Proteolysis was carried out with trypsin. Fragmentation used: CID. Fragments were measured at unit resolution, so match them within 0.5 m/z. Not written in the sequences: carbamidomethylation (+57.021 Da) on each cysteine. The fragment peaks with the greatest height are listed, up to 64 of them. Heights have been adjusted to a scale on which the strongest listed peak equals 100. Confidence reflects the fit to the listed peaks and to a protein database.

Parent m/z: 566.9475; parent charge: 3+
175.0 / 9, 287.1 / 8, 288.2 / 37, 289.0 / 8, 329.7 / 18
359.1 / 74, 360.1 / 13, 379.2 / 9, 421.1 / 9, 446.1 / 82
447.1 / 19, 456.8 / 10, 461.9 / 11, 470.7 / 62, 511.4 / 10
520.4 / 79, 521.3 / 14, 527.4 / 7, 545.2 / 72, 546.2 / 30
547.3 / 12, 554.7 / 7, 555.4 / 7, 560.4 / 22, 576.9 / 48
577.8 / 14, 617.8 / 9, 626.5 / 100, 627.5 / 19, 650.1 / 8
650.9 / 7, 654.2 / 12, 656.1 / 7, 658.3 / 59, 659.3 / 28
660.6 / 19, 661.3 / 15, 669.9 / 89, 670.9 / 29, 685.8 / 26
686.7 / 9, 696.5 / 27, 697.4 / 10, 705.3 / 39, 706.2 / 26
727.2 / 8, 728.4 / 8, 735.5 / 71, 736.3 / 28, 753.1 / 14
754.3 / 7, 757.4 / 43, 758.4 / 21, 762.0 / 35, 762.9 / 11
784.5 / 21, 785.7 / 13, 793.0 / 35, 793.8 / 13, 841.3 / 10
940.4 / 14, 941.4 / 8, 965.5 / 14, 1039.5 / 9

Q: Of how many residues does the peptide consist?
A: 15 residues long.

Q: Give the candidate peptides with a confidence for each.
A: MRDAADPSPPNKMLR (prob. 90%)

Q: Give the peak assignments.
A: {"y1+": 175.0, "y2+ or b2+": 288.2, "b7++": 379.2, "y9++": 520.4, "b5+": 545.2, "b5+ M+1": 546.2, "y4+": 547.3, "b11++": 576.9, "y5+": 661.3, "b7+": 757.4, "y6+": 758.4, "y14++": 784.5, "y9+": 1039.5}

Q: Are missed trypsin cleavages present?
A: It contains 2, located after R2 and K12.

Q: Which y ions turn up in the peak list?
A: y1, y4, y5, y6, y9 and y14.